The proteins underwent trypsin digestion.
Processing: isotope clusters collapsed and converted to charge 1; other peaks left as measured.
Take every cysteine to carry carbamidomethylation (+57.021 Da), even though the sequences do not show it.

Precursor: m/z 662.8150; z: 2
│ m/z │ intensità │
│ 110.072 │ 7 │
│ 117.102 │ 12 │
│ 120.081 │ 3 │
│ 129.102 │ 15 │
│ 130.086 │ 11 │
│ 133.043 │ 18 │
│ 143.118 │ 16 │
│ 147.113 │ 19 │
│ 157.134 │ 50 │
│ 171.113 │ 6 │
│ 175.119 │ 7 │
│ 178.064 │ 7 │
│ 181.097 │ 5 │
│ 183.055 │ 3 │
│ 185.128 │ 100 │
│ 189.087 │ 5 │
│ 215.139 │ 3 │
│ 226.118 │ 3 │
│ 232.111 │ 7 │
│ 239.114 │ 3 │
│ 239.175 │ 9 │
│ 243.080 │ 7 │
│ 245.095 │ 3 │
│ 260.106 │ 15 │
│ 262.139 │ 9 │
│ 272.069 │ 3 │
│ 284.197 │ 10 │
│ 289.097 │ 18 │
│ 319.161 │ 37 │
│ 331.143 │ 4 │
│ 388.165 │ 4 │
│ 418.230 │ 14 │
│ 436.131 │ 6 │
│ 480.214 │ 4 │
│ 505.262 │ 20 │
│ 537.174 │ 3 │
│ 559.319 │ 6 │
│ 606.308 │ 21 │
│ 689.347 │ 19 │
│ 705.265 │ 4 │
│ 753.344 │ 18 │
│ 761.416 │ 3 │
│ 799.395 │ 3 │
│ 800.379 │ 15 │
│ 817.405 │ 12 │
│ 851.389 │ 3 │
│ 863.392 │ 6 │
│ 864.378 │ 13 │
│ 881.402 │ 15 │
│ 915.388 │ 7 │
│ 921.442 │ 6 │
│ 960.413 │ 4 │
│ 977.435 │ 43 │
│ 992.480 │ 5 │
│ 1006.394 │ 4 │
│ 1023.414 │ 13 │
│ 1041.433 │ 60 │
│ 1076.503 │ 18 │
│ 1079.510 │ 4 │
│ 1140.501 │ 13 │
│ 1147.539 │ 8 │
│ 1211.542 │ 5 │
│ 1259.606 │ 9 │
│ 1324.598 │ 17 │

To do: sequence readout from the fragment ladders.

Given a precursor m/z of 662.8150 and a charge of 2+, the neutral mass equals 1323.615 Da.

The y ions, taken from the C-terminus, build up from water plus a proton (19.018):
y1 147.113: +128.095 = K
y2 262.139: +115.026 = D
y3 319.161: +57.022 = G
y4 418.230: +99.069 = V
y5 505.262: +87.032 = S
y6 606.308: +101.046 = T
y7 753.344: +147.036 = M(+15.99)
y8 881.402: +128.058 = Q
y9 1041.433: +160.031 = C(+57.02)
y10 1140.501: +99.068 = V
y11 1211.542: +71.041 = A
Difference between MH+ and the last y ion: 113.08 = L/I

Beginning at a proton (1.007), read the b ions from the N-terminus:
b2 185.128: +184.121 = maybe A + L/I; order not shown
b3 284.197: +99.069 = V

Matched to IAVCQM(+15.99)TSVGDK, 1323.616 Da calc. Caveat: nothing in these steps tells L from I.

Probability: 99%
Peak identities: 185.128 -> b2, 1041.433 -> y9, 157.134 -> a2, 977.435 -> y9-CH4SO, 319.161 -> y3, 606.308 -> y6, 505.262 -> y5, 147.113 -> y1, 689.347 -> y7-CH4SO, 289.097 -> int(CQ), 133.043 -> C(cam) immonium, 753.344 -> y7, 1076.503 -> y10-CH4SO, 143.118 -> int(AV-CO), 260.106 -> int(VC), 881.402 -> y8, 129.102 -> y1-H2O, 418.230 -> y4, 1140.501 -> y10, 864.378 -> y8-NH3, 1023.414 -> y9-H2O, 817.405 -> y8-CH4SO, 130.086 -> y1-NH3, 284.197 -> b3, 262.139 -> y2, 1147.539 -> y11-CH4SO, 232.111 -> int(VC-CO), 863.392 -> y8-H2O, 436.131 -> int(CQM(+15.99)), 171.113 -> int(AV), 1211.542 -> y11, 189.087 -> int(TS), 388.165 -> int(VCQ), 331.143 -> int(AVC)